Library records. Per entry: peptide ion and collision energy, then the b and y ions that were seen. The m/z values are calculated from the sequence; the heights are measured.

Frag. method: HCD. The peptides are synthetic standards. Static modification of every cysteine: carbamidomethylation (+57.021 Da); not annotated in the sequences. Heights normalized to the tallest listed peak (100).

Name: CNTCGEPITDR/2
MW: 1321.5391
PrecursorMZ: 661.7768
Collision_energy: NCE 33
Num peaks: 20
175.119 27 y1
275.081 34 b2
290.146 6 y2
301.169 3 y5++
376.129 26 b3
391.194 18 y3
474.216 2 y8++
504.278 3 y4
524.740 1 y9++
536.159 1 b4
581.761 1 y10++
593.181 1 b5
601.330 100 y5
722.223 2 b6
730.373 12 y6
787.394 63 y7
932.360 1 b8
947.425 53 y8
1048.473 56 y9
1162.516 6 y10

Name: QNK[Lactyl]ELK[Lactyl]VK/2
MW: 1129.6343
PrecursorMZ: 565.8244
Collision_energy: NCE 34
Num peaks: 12
147.113 77 y1
243.109 18 b2
246.181 76 y2
443.225 4 b3
444.774 20 y6++
446.297 90 y3
501.795 3 y7++
559.381 100 y4
572.267 3 b4
688.424 96 y5
888.540 54 y6
1002.583 20 y7

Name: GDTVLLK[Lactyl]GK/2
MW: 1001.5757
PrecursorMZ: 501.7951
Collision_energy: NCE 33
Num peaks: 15
147.113 8 y1
173.056 8 b2
204.134 22 y2
274.103 29 b3
315.713 1 y5++
365.247 1 y6++
373.172 6 b4
400.232 1 b7++
404.250 57 y3
486.256 2 b5
517.334 53 y4
599.340 1 b6
630.419 100 y5
729.487 22 y6
830.535 7 y7

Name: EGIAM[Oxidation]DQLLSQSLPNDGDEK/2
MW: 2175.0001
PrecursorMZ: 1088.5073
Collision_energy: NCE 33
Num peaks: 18
147.113 5 y1
187.071 3 b2
276.155 7 y2
300.155 5 b3
371.193 2 b4
448.204 13 y4
518.228 3 b5
563.231 10 y5
677.274 6 y6
761.313 4 b7
774.326 100 y7
874.398 5 b8
887.411 6 y8
974.443 12 y9
987.482 3 b9
1189.533 21 y11
1302.617 16 y12
1415.701 5 y13

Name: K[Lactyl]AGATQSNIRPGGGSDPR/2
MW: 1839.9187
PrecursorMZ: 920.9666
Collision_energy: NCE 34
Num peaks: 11
175.119 10 y1
272.160 2 b2
272.172 100 y2
329.182 1 b3
400.219 1 b4
742.348 2 y8
898.449 1 y9
943.484 1 b9
1099.585 2 b10
1569.762 69 b16
1569.773 69 y16

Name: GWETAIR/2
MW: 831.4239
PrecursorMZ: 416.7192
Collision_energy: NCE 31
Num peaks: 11
175.119 30 y1
244.108 60 b2
288.203 9 y2
295.169 1 y5++
359.240 10 y3
373.151 1 b3
388.208 2 y6++
460.288 59 y4
545.235 1 b5
589.330 100 y5
658.320 1 b6

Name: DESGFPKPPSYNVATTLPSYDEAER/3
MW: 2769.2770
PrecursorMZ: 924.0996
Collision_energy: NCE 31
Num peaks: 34
175.119 14 y1
188.103 1 y3++
245.077 8 b2
332.109 7 b3
375.199 2 y3
389.130 10 b4
478.230 2 b9++
483.712 8 y8++
504.241 8 y4
536.199 11 b5
540.254 3 y9++
603.277 1 b11++
619.268 1 y5
633.251 1 b6
660.299 16 b12++
709.833 8 b13++
745.352 2 b14++
782.332 3 y6
869.364 5 y7
902.941 2 b17++
955.452 1 b9
966.416 100 y8
1005.476 1 y18++
1042.484 1 b10
1079.500 12 y9
1180.548 7 y10
1205.547 3 b11
1220.095 3 y22++
1263.611 5 y23++
1281.596 10 y11
1319.590 6 b12
1352.633 6 y12
1418.659 1 b13
1489.696 1 b14

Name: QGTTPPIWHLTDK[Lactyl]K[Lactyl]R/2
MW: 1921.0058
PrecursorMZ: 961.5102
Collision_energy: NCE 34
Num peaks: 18
175.119 20 y1
186.087 8 b2
287.135 5 b3
375.235 5 y2
388.183 4 b4
521.288 6 y7++
575.351 42 y3
614.328 5 y8++
690.378 8 y4
719.396 16 y10++
767.922 100 y11++
791.426 26 y5
904.510 33 y6
1041.569 56 y7
1227.648 47 y8
1340.732 8 y9
1437.785 42 y10
1534.838 44 y11

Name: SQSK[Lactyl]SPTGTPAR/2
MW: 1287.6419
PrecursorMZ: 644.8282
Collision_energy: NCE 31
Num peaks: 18
175.119 79 y1
216.098 81 b2
246.156 2 y2
303.130 15 b3
343.209 35 y3
350.193 5 y7++
393.709 2 y8++
501.278 14 y5
503.246 7 b4
590.278 10 b5
687.331 1 b6
699.378 100 y7
786.410 95 y8
845.400 1 b8
946.448 1 b9
986.527 50 y9
1073.559 52 y10
1114.537 15 b11

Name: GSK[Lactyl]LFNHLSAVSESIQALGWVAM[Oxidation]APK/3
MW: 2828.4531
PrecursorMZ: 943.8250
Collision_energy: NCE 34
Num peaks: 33
147.113 11 y1
244.166 58 y2
315.203 31 y3
345.177 21 b3
458.261 5 b4
462.238 23 y4
485.261 3 b8++
528.777 3 b9++
533.275 41 y5
564.296 7 b10++
605.329 5 b5
613.830 11 b11++
632.344 33 y6
657.346 10 b12++
765.383 7 b14++
818.423 31 y7
856.431 21 b7
875.444 100 y8
885.955 3 b16++
921.473 7 b17++
969.515 27 b8
988.528 42 y9
1056.547 18 b9
1059.566 39 y10
1099.566 6 b20++
1127.584 53 b10
1187.624 26 y11
1226.653 76 b11
1313.685 10 b12
1387.740 3 y13
1442.727 13 b13
1529.759 15 b14
1642.844 8 b15

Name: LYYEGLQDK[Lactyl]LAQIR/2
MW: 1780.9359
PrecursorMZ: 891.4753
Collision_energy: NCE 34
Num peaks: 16
175.119 100 y1
277.155 52 b2
288.203 31 y2
416.262 25 y3
440.218 11 b3
487.299 35 y4
600.383 23 y5
800.499 43 y6
915.526 60 y7
1043.584 61 y8
1156.668 16 y9
1213.690 85 y10
1295.652 12 b10
1342.733 41 y11
1366.689 11 b11
1505.796 35 y12

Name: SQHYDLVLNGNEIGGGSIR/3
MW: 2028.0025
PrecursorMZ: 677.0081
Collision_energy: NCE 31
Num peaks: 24
175.119 45 y1
216.098 19 b2
316.127 4 b5++
353.157 11 b3
375.235 6 y3
480.249 1 y10++
489.278 16 y5
537.270 5 y11++
546.299 100 y6
593.812 2 y12++
621.299 2 b11++
631.247 9 b5
659.383 43 y7
744.331 33 b6
757.402 1 y15++
788.426 5 y8
799.384 3 b15++
827.895 3 b16++
843.400 25 b7
902.469 11 y9
927.953 1 b18++
956.484 23 b8
1127.548 1 b10
1241.591 1 b11

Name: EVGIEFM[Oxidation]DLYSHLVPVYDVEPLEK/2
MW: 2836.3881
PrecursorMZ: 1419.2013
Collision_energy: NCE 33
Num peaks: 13
147.113 39 y1
229.118 6 b2
276.155 22 y2
286.140 11 b3
399.224 5 b4
486.292 100 y4
528.266 5 b5
615.335 10 y5
675.335 7 b6
714.403 8 y6
992.494 8 y8
1188.615 31 y10
1649.788 11 b14